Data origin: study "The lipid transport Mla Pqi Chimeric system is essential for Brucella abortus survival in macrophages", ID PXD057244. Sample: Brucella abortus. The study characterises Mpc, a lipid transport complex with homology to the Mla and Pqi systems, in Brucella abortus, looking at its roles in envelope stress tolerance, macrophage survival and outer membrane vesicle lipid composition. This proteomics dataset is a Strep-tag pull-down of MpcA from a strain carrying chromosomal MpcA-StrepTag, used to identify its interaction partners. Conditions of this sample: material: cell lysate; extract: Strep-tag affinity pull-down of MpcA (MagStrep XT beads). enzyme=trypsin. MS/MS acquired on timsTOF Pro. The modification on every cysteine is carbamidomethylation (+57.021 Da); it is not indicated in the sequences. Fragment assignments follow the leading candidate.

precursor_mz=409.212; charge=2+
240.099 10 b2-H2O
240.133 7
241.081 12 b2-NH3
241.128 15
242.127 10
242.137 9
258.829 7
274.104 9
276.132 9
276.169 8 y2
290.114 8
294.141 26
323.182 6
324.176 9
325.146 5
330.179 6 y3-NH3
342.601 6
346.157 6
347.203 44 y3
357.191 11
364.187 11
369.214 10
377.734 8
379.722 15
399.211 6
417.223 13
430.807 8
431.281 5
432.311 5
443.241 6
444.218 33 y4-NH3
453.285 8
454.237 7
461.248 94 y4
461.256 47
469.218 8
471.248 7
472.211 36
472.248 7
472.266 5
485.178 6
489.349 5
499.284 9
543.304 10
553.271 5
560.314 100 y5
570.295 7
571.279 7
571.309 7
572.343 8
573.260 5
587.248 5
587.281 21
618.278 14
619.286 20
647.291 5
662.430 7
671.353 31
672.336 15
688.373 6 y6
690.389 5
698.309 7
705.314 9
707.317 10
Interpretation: EQVNATR 0.99
Molecular formula: C32H56N12O13
Calculated monoisotopic mass: 816.4090 Da
Matched intensity: 35%
Bonds covered: 5 of 6
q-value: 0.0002
Protein match: Enoyl-CoA hydratase/isomerase family protein (BruAb1_0016, Q57FZ6)
Residues: 74-80
Neutral mass: 816.409 Da
Residues whose order the peaks leave open: T6-R7